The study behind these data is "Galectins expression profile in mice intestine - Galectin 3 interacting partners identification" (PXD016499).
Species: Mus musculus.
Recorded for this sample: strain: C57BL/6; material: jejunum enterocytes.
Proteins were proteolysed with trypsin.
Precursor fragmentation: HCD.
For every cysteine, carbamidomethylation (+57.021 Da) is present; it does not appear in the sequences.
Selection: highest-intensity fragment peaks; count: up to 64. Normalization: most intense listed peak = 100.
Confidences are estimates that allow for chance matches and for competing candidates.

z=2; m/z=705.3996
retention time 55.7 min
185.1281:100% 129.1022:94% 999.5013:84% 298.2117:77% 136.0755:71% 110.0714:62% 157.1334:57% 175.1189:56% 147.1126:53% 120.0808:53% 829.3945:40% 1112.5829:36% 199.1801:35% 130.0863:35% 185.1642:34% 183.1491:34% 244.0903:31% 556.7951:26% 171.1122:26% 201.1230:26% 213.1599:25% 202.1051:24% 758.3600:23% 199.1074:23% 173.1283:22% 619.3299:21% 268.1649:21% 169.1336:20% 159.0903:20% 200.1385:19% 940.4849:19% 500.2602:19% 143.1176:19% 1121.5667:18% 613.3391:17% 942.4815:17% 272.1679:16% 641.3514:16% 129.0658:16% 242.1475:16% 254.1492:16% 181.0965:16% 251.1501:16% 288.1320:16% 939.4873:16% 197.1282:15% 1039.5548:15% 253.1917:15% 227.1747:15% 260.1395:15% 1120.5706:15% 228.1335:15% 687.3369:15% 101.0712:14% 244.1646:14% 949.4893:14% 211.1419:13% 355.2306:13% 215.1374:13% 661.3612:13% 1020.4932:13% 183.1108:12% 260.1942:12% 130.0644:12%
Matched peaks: 147.11 y1, 260.19 y2, 758.36 y6, 829.39 y7, 942.48 y8, 999.50 y9, 1112.58 y10, 556.80 y10 2+, 613.34 y11 2+, 185.13 b2, 298.21 b3, 129.10 y1-H2O, 130.09 y1-NH3, 661.36 y12-NH3 2+, 157.13 a2, 242.15 int(GLA), 355.23 int(LGLA), 110.07 immonium H
Leading candidate: ALLLGLACNHSLK - almost certain
Modified residues: only the fixed ones
Chemical formula: C62H108N18O17S
Calculated monoisotopic mass: 1408.7861 Da
Precursor mass error: -1.0 ppm
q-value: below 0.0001
From protein: F-actin-uncapping protein LRRC16A (Carmil1, Q6EDY6)
Residues: 443-455
Neutral mass: 1408.785 Da